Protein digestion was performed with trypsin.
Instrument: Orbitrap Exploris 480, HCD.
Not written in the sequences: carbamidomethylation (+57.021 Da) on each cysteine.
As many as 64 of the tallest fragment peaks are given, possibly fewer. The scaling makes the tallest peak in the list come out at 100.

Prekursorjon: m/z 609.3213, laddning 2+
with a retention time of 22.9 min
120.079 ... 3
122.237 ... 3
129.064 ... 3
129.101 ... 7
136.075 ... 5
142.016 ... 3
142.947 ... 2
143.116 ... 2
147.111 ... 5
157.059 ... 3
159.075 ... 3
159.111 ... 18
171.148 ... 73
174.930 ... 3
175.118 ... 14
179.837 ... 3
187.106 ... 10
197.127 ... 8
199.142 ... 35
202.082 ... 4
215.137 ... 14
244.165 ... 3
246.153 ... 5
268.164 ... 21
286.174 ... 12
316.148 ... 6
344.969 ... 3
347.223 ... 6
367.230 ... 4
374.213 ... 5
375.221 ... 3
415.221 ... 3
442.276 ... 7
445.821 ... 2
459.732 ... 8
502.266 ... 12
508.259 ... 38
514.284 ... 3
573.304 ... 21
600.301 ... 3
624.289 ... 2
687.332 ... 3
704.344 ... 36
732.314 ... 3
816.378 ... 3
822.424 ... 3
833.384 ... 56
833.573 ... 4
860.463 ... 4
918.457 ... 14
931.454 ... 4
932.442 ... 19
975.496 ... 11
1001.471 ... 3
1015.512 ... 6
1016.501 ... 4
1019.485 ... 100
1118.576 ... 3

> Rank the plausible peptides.
VVSVEMAQQAR
Probability correct: 0.99
Other possibilities: nothing close

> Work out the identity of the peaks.
int VS-CO 159.111
a2+ 171.148
y1+ 175.118
int VS 187.106
b2+ 199.142
y2+ 246.153
b3-H2O+ 268.164
b3+ 286.174
int SVE 316.148
b4-H2O+ 367.230
y3+ 374.213
y4+ 502.266
b5+ 514.284
y5+ 573.304
p-H2O++ 600.301
y6+ 704.344
y7+ 833.384
y8+ 932.442
y9-H2O+ 1001.471
y9+ 1019.485

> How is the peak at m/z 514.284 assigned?
Ion: b5+. m/z: 514.284. Corresponds to the first 5 residues (VVSVE), charge 1+.